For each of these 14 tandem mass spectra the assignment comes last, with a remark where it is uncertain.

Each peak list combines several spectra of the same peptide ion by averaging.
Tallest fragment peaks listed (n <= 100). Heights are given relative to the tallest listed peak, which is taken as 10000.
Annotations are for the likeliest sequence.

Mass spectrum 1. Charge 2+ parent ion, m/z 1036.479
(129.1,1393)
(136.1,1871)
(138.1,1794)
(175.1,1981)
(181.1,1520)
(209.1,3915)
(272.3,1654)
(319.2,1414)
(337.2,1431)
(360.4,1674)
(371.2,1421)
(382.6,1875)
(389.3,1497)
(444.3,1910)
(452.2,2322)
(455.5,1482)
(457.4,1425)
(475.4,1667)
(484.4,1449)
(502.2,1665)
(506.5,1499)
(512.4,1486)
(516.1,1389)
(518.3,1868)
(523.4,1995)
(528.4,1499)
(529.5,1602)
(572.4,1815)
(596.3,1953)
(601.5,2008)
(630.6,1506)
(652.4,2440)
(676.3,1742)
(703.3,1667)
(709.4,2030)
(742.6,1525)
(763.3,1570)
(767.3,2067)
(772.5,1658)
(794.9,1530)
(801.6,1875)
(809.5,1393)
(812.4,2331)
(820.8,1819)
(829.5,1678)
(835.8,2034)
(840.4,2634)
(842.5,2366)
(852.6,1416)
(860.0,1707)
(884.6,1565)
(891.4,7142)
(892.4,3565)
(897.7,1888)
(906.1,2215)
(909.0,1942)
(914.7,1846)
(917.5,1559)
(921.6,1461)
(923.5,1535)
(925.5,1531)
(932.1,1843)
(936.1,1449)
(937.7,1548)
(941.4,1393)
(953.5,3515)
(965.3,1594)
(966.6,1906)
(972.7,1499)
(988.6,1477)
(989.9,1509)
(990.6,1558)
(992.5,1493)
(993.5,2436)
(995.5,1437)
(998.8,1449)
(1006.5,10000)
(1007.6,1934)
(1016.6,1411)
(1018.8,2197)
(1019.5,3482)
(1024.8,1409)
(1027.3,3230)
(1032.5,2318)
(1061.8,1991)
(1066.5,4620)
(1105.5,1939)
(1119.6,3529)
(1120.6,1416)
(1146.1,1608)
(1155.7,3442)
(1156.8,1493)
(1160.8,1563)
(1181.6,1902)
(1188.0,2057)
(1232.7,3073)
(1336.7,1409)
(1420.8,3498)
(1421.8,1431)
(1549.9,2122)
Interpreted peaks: [(175.1, "y1 +R"), (272.3, "y2 +P"), (444.3, "y4 +TA"), (891.4, "y8"), (1006.5, "y9 +N(deam)"), (1119.6, "y10 +I"), (1232.7, "y11 +L"), (1420.8, "y13 +GM"), (1549.9, "y14 +E"), (209.1, "b2 +HA"), (337.2, "b3 +Q"), (452.2, "b4 +D"), (523.4, "b5 +A"), (652.4, "b6 +E"), (709.4, "b7 +G"), (840.4, "b8 +M"), (953.5, "b9 +L"), (1066.5, "b10 +I"), (1181.6, "b11 +N(deam)"), (319.2, "b3-H2O"), (181.1, "a2"), (812.4, "a8"), (925.5, "a9"), (1027.3, "precursor-H2O²⁺"), (892.4, "y8 13C"), (1007.6, "y9 13C"), (1120.6, "y10 13C"), (1421.8, "y13 13C")]
Rank 1: HAQDAEGMLIN(deam)GNFETAPR
Probability: 95%
Formula: C87H134N26O31S | Stretches of unproven order: H1-A2, G12-E15, T16-A17

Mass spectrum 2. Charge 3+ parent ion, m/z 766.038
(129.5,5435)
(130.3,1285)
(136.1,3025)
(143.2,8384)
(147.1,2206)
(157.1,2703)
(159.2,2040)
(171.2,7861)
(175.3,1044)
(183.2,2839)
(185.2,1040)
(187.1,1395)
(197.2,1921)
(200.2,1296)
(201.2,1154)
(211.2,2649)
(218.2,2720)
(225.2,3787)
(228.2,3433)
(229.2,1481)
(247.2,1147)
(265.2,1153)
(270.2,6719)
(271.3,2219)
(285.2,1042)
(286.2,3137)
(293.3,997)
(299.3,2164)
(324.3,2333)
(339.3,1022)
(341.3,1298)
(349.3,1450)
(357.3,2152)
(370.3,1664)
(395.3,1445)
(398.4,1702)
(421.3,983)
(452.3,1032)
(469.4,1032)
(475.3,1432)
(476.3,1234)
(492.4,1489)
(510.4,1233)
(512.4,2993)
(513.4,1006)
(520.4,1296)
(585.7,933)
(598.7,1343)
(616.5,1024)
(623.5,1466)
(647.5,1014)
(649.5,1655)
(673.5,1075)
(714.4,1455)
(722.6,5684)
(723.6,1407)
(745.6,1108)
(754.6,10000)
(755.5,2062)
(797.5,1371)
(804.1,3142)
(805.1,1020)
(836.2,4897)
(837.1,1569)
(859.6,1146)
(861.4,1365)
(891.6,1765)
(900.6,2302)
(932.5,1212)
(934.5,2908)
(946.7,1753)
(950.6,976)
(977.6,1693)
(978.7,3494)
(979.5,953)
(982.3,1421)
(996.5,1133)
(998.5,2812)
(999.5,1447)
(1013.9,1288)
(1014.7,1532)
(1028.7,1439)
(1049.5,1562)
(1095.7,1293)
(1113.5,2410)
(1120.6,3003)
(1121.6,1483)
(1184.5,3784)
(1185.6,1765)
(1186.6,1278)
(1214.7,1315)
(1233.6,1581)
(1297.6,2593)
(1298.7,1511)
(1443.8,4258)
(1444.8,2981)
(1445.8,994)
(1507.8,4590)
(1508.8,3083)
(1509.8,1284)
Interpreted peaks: [(147.1, "y1 +K"), (218.2, "y2 +A"), (349.3, "y3 +M"), (175.3, "y3²⁺"), (512.4, "y4 +Y"), (714.4, "y6 +SD"), (861.4, "y7 +M(ox)"), (998.5, "y8 +H"), (1113.5, "y9 +D"), (1184.5, "y10 +A"), (1297.6, "y11 +L"), (649.5, "y11²⁺"), (1507.8, "y13 +PL"), (754.6, "y13²⁺"), (836.2, "y14²⁺ +Y"), (900.6, "y15²⁺ +E"), (978.7, "y17²⁺ +GV"), (171.2, "b2 +GL"), (270.2, "b3 +V"), (341.3, "b4 +A"), (398.4, "b5 +G"), (200.2, "y2-H2O"), (143.2, "a2"), (370.3, "a5"), (469.4, "a6"), (136.1, "immonium Y"), (513.4, "y4 13C"), (999.5, "y8 13C"), (1185.6, "y10 13C"), (1508.8, "y13 13C")]
Rank 1: GLVAGVEYPLLADHM(ox)SDYMAK
Probability: 99%
Formula: C102H158N24O32S2 | Stretches of unproven order: G1-L2, P9-L10, S16-D17

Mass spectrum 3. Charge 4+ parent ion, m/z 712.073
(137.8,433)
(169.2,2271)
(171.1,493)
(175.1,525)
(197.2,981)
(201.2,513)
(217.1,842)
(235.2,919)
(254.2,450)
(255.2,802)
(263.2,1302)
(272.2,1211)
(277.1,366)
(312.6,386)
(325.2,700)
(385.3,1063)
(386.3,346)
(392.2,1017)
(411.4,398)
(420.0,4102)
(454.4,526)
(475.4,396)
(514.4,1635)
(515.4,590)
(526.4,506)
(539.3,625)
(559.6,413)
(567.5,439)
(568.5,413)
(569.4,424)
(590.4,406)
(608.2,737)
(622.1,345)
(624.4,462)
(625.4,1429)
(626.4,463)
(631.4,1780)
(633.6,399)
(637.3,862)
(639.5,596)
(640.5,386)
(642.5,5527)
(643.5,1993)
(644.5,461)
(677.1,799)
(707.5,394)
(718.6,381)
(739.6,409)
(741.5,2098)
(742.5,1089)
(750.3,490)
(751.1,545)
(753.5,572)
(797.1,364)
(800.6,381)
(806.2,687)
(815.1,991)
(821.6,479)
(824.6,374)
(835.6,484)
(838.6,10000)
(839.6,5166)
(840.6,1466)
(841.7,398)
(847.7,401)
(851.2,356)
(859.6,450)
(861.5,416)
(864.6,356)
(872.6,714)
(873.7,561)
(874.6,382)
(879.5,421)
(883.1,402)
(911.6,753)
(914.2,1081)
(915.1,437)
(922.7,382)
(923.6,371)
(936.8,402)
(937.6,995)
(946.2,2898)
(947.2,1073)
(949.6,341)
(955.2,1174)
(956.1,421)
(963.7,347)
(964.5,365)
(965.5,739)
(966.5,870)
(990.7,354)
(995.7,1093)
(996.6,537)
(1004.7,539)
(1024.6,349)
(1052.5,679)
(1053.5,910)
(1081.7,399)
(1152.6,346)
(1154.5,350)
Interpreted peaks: [(175.1, "y1 +R"), (272.2, "y2 +P"), (385.3, "y3 +L"), (514.4, "y4 +E"), (642.5, "y5 +Q"), (741.5, "y6 +V"), (838.6, "y7 +P"), (420.0, "y7²⁺"), (937.6, "y8 +V"), (1024.6, "y9 +S"), (1081.7, "y10 +G"), (1152.6, "y11 +A"), (739.6, "y14²⁺ +HTS"), (263.2, "b2 +FD"), (392.2, "b3 +E"), (539.3, "b4 +M(ox)"), (753.5, "b14²⁺"), (955.2, "b19²⁺"), (637.3, "b19³⁺"), (254.2, "y2-H2O"), (255.2, "y2-NH3"), (624.4, "y5-H2O"), (625.4, "y5-NH3"), (946.2, "b19-H2O²⁺"), (235.2, "a2"), (995.7, "y20²⁺ or b20-H2O²⁺"), (386.3, "y3 13C"), (515.4, "y4 13C"), (643.5, "y5 13C"), (742.5, "y6 13C"), (839.6, "y7 13C")]
Rank 1: FDEM(ox)SETSSSHGGHTSAGSVPVQELPR
Probability: 99%
Formula: C117H181N35O46S | Stretches of unproven order: F1-D2, S5-G13, T15-S16

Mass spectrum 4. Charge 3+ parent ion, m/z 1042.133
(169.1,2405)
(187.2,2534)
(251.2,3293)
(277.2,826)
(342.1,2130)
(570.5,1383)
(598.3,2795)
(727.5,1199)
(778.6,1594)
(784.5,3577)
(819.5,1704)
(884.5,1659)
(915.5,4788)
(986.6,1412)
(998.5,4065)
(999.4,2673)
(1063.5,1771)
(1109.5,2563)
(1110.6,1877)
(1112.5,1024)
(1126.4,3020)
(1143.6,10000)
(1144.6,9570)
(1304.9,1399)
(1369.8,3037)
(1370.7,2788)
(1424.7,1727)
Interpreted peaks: [(998.5, "y8"), (1126.4, "y9 +Q"), (1424.7, "y12 +ANL"), (251.2, "b2 +HL"), (598.3, "b5 +AEF"), (784.5, "b6 +W"), (915.5, "b7 +M"), (1143.6, "b9 +VE"), (1369.8, "b11 +PE"), (1109.5, "y9-NH3"), (1112.5, "b19-H2O²⁺"), (570.5, "a5"), (986.6, "a8"), (999.4, "y8 13C"), (1110.6, "y9-NH3 13C"), (1370.7, "b11 13C")]
Rank 1: HLAEFWMVEPEIAFANLQDDM(ox)NC(cam)AEK
Probability: 90%
Formula: C137H202N34O44S3 | Stretches of unproven order: H1-L2, A3-F5, V8-E9, P10-E11, I12-F14, A15-L17, D19-K26

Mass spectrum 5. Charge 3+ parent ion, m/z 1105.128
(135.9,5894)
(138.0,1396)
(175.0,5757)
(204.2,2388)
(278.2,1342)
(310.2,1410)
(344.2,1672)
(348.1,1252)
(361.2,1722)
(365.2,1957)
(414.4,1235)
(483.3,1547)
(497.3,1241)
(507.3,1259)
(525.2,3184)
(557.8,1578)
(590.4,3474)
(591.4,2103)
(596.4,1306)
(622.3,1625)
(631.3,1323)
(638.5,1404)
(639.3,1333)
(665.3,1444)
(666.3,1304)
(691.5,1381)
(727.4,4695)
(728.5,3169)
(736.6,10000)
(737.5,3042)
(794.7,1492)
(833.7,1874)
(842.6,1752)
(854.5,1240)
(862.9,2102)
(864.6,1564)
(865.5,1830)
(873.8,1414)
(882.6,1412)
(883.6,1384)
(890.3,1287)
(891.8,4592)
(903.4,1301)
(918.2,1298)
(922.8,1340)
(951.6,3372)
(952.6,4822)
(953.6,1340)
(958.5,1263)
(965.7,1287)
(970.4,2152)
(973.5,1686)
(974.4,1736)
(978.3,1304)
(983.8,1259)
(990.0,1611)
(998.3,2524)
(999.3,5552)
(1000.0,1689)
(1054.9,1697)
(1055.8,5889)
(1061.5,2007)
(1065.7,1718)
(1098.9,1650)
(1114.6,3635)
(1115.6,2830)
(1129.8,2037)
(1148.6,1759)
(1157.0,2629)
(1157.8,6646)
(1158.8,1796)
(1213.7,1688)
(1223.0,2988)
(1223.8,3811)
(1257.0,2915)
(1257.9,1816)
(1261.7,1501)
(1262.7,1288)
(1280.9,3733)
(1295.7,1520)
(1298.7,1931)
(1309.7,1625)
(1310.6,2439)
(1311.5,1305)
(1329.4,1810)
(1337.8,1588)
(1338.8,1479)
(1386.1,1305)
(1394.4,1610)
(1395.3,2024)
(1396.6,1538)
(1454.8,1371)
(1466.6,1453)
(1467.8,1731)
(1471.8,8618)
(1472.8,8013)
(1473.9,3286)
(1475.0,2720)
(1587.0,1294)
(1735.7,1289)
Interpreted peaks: [(175.0, "y1 +R"), (865.5, "y7"), (952.6, "y8 +S"), (1115.6, "y9 +Y"), (1262.7, "y10 +F"), (1472.8, "y12 +PL"), (891.8, "y15²⁺ +GHD"), (999.3, "y18²⁺ +GSA"), (1055.8, "y19²⁺ +L"), (1157.8, "y21²⁺ +GF"), (1280.9, "y23²⁺ +DM"), (1395.3, "y25²⁺ +NN(deam)"), (278.2, "b3 +GGY"), (365.2, "b4 +S"), (525.2, "b5 +C(cam)"), (507.3, "b5-H2O"), (622.3, "b6-NH3"), (1396.6, "b26-H2O²⁺"), (497.3, "a5"), (862.9, "b24³⁺ or y14²⁺"), (1454.8, "y12-H2O or b27-NH3²⁺"), (953.6, "y8 13C"), (1473.9, "y12 13C")]
Rank 1: GGYSC(cam)NN(deam)DMGFLGSAGHDPLFYSHHSN(deam)VDR
Probability: 75%
Other candidates: GGYSC(cam)N(deam)NDMGFLGSAGHDPLFYSHHSN(deam)VDR - 20%
Localization is not certain.

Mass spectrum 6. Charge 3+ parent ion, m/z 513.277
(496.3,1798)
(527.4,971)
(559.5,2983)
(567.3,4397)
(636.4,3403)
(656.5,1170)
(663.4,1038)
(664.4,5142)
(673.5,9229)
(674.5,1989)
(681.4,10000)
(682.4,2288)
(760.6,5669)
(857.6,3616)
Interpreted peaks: [(559.5, "y5"), (673.5, "y6 +N"), (760.6, "y7 +S"), (857.6, "y8 +P"), (496.3, "b5"), (567.3, "b6 +A"), (681.4, "b7 +N"), (663.4, "b7-H2O"), (674.5, "y6 13C"), (682.4, "b7 13C")]
Rank 1: GIGHMANPSNSLVLK
Probability: 90%
Formula: C66H112N20O20S | Stretches of unproven order: G1-M5, S11-K15

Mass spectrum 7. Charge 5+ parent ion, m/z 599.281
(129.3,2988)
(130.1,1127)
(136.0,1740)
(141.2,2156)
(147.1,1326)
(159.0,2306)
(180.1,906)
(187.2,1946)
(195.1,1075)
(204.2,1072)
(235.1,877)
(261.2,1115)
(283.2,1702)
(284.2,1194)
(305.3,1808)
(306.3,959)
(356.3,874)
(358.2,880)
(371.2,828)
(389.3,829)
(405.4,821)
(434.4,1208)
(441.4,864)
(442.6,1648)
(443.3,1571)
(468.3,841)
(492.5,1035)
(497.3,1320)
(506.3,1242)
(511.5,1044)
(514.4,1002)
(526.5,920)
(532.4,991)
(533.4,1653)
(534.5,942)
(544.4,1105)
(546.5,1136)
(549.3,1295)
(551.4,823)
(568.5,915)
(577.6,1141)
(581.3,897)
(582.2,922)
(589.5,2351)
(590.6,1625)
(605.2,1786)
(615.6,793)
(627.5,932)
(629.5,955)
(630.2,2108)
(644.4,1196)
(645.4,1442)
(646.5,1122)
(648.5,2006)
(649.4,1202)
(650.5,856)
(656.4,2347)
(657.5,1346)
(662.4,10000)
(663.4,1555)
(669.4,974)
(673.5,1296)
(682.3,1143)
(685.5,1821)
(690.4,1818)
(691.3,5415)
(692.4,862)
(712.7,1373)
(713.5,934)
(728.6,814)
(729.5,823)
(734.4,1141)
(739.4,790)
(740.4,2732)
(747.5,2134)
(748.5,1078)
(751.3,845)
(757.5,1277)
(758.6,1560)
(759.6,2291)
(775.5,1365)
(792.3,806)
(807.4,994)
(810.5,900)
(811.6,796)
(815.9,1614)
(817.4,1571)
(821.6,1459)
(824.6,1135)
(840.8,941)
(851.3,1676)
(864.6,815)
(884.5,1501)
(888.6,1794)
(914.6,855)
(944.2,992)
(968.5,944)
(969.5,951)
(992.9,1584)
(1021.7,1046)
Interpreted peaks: [(147.1, "y1 +K"), (204.2, "y2 +G"), (305.3, "y3 +T"), (434.4, "y4 +E"), (533.4, "y5 +V"), (648.5, "y6 +D"), (747.5, "y7 +V"), (884.5, "y8 +H"), (1021.7, "y9 +H"), (944.2, "y18²⁺"), (992.9, "y19²⁺ +P"), (691.3, "y20³⁺ +S"), (187.2, "b2 +GE"), (549.3, "b5 +TNM(ox)"), (662.4, "b6 +L"), (775.5, "b7 +L"), (729.5, "y7-H2O"), (645.4, "b6-NH3"), (851.3, "y16²⁺ or b16²⁺"), (663.4, "b6 13C"), (748.5, "y7 13C")]
Rank 1: GETNM(ox)LLM(ox)SPGEALHSN(deam)GVHHVDVETGK
Probability: 99%
Formula: C124H198N36O46S2 | Stretches of unproven order: G1-E2, T3-M5, G11-V19

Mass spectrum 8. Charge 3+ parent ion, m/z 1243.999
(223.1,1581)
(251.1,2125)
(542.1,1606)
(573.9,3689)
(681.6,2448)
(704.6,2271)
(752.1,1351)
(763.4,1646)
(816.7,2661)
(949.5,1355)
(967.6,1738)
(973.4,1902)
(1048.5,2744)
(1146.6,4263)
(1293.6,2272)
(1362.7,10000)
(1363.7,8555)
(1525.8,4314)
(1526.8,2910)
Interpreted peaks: [(1362.7, "y12"), (1525.8, "y13 +Y"), (251.1, "b2 +HL"), (1146.6, "b11"), (573.9, "b11²⁺"), (1293.6, "b12 +F"), (704.6, "b13²⁺ +N"), (752.1, "b14-H2O²⁺"), (223.1, "a2"), (763.4, "y13²⁺ or b7-NH3"), (973.4, "b18-H2O²⁺ or b18-NH3²⁺"), (1363.7, "y12 13C"), (1526.8, "y13 13C")]
Rank 1: HLMLSTPPAVVFNLEIVTEIYPQLNTSLEGLYK
Probability: 60%
Other candidates: none of these - 40%

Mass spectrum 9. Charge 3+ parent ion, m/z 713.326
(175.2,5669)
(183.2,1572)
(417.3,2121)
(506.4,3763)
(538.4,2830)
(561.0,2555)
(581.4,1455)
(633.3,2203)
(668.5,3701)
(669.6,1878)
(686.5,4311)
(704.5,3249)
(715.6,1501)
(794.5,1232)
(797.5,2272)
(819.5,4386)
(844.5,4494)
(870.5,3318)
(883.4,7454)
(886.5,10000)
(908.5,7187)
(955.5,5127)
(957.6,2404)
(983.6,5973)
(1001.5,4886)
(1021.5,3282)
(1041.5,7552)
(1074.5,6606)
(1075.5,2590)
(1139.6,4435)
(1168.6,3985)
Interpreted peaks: [(506.4, "y4"), (883.4, "y7 +DM(ox)D"), (1041.5, "y9 +SA"), (886.5, "b8"), (561.0, "y10-H2O²⁺"), (581.4, "b5-H2O"), (668.5, "b6-H2O"), (797.5, "b7-H2O"), (669.6, "b6-H2O 13C")]
Rank 1: KLEDLSEANPSADM(ox)DEMVK
Probability: 75%
Other candidates: KLEDLSEANPSADMDEM(ox)VK - 10%
Localization is not certain.

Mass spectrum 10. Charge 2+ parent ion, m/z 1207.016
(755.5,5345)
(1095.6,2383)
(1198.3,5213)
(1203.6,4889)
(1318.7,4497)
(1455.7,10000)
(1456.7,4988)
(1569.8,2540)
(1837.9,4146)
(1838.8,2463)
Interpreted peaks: [(755.5, "y6"), (1203.6, "y10"), (1318.7, "y11 +D"), (1455.7, "y12 +H"), (1837.9, "y16"), (1095.6, "b11"), (1198.3, "precursor-H2O²⁺"), (1456.7, "y12 13C"), (1838.8, "y16 13C")]
Rank 1: GAGETC(cam)PTAIHDFEGDQTYSEK
Probability: 60%
Other candidates: none of these - 40%

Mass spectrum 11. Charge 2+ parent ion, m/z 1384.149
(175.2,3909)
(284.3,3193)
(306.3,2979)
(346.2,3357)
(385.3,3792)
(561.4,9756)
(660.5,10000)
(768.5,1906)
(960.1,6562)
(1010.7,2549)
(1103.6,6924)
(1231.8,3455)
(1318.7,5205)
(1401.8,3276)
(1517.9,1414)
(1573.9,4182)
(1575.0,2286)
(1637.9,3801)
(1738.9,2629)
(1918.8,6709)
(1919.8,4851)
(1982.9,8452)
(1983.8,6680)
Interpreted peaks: [(175.2, "y1 +R"), (306.3, "y2 +M"), (561.4, "y5 +AAL"), (660.5, "y6 +V"), (1103.6, "y11"), (1231.8, "y12 +Q"), (1318.7, "y13 +S"), (1637.9, "y16 +GDM(ox)"), (1738.9, "y17 +T"), (1982.9, "y19 +PF"), (385.3, "b4-H2O"), (768.5, "b8-NH3"), (1983.8, "y19 13C")]
Rank 1: GTEDAPITPFTGDM(ox)SQSGDAIVAALMR
Probability: 90%
Formula: C116H187N31O43S2 | Stretches of unproven order: G1-T8, P9-F10, G12-M14, S17-I21, A23-L25

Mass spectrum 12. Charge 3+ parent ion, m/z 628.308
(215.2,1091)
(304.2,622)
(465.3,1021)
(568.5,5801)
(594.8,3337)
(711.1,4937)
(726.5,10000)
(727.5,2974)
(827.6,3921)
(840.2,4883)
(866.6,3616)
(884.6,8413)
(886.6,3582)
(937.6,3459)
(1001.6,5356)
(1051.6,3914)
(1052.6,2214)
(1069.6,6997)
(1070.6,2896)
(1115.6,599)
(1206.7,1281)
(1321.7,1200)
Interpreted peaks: [(568.5, "y4"), (726.5, "y6 +GT"), (827.6, "y7 +T"), (884.6, "y8 +G"), (1069.6, "y10 +NA"), (1206.7, "y11 +H"), (1321.7, "y12 +D"), (711.1, "y13²⁺ +V"), (304.2, "y2-H2O"), (727.5, "y6 13C"), (1070.6, "y10 13C")]
Rank 1: GEYIVDHNAGTGTVFFR
Probability: 99%
Formula: C85H123N23O26 | Stretches of unproven order: G1-I4, N8-A9, G12-T13, V14-R17

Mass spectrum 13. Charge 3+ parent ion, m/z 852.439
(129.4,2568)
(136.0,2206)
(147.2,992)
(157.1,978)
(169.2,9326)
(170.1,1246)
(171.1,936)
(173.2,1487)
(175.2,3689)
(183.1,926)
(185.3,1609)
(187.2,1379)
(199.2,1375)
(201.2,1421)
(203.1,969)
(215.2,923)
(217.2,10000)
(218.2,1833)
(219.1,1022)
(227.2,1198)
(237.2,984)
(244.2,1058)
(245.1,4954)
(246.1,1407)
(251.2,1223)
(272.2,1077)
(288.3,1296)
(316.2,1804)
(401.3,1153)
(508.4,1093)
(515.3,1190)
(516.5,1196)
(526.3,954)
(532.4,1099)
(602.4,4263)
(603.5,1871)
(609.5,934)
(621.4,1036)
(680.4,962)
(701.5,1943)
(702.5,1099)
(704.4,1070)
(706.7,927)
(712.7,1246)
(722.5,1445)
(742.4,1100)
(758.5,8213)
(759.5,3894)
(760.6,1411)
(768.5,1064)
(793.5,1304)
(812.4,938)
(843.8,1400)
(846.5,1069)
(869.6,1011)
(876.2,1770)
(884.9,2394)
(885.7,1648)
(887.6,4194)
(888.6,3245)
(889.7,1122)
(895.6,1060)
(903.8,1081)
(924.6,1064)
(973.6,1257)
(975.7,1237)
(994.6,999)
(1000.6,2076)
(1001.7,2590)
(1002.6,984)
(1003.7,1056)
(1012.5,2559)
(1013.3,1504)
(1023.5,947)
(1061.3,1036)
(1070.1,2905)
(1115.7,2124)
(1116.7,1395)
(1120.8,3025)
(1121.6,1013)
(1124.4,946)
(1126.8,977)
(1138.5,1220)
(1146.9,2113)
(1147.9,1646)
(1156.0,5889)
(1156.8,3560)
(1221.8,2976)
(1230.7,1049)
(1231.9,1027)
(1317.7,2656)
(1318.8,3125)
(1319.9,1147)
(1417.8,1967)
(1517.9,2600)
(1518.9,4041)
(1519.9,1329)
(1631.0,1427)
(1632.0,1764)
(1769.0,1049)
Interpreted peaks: [(175.2, "y1 +R"), (288.3, "y2 +L"), (401.3, "y3 +I"), (201.2, "y3²⁺"), (516.5, "y4 +N(deam)"), (603.5, "y5 +S"), (702.5, "y6 +V"), (759.5, "y7 +G"), (888.6, "y8 +E"), (1001.7, "y9 +L"), (1116.7, "y10 +D"), (1318.8, "y12 +SD"), (1417.8, "y13 +V"), (1518.9, "y14 +T"), (1632.0, "y15 +L"), (1769.0, "y16 +H"), (1070.1, "y20²⁺"), (1120.8, "y21²⁺ +T"), (1156.0, "y22²⁺ +A"), (1221.8, "y23²⁺ +M"), (245.1, "b2 +IM"), (316.2, "b3 +A"), (532.4, "b5 +TN(deam)"), (924.6, "b9"), (876.2, "y16-H2O²⁺"), (227.2, "b2-H2O"), (515.3, "b5-NH3"), (217.2, "a2"), (846.5, "precursor-H2O³⁺"), (760.6, "y7 13C"), (889.7, "y8 13C"), (1002.6, "y9 13C"), (1319.9, "y12 13C"), (1519.9, "y14 13C")]
Rank 1: IMATN(deam)GVVHLTVSDDLEGVSN(deam)ILR
Probability: 99%
Formula: C109H183N29O39S | Stretches of unproven order: G6-V8, S13-D14

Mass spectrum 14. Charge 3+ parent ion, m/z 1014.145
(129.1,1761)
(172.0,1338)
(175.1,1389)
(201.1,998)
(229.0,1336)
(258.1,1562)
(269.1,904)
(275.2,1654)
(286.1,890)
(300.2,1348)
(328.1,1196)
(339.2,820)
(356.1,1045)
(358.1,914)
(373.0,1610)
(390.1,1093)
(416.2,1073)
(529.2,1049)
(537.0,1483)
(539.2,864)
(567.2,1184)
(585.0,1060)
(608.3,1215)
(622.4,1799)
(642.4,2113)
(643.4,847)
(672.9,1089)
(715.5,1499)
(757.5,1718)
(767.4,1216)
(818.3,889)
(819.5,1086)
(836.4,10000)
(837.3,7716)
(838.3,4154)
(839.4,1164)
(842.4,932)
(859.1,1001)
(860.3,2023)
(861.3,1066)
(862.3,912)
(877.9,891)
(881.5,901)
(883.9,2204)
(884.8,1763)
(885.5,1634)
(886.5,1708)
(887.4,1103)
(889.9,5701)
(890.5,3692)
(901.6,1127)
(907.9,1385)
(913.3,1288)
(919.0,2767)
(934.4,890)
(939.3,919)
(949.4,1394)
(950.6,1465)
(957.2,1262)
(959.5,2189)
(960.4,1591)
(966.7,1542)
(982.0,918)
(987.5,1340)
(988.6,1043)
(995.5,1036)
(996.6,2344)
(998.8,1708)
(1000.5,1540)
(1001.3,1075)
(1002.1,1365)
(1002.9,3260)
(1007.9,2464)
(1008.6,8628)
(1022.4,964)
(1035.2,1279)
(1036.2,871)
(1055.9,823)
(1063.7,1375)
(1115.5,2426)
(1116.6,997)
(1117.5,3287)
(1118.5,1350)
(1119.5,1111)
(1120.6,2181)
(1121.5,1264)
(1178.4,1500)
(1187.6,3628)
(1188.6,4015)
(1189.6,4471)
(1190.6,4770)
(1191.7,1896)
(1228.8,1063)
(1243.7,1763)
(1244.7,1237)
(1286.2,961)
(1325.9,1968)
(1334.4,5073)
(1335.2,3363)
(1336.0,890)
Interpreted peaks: [(175.1, "y1 +R"), (416.2, "y3 +LQ"), (529.2, "y4 +I"), (642.4, "y5 +I"), (757.5, "y6 +D"), (885.5, "y7 +K"), (1000.5, "y8 +D"), (1115.5, "y9 +D"), (1243.7, "y10 +K"), (715.5, "y12²⁺ +SV"), (966.7, "y17²⁺"), (1035.2, "y18²⁺ +H"), (1063.7, "y19²⁺ +G"), (1120.6, "y20²⁺ +N"), (1178.4, "y21²⁺ +D"), (1228.8, "y22²⁺ +T"), (1286.2, "y23²⁺ +N(deam)"), (1334.4, "y24²⁺ +P"), (172.0, "b2 +GN"), (286.1, "b3 +N"), (373.0, "b4 +S"), (356.1, "b4-NH3"), (258.1, "a3"), (890.5, "b18-H2O²⁺ or y24³⁺"), (643.4, "y5 13C"), (1001.3, "y8 13C"), (1116.6, "y9 13C"), (1244.7, "y10 13C")]
Rank 1: GNNSPN(deam)TDNGHTDNTASVKDDKDIILQR
Probability: 65%
Other candidates: GNNSPNTDN(deam)GHTDNTASVKDDKDIILQR - 30%
Localization is not certain.

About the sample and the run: The sample derives from Zea mays. Dissociation method: HCD. Fragments were measured at unit resolution, so match them within 0.5 m/z.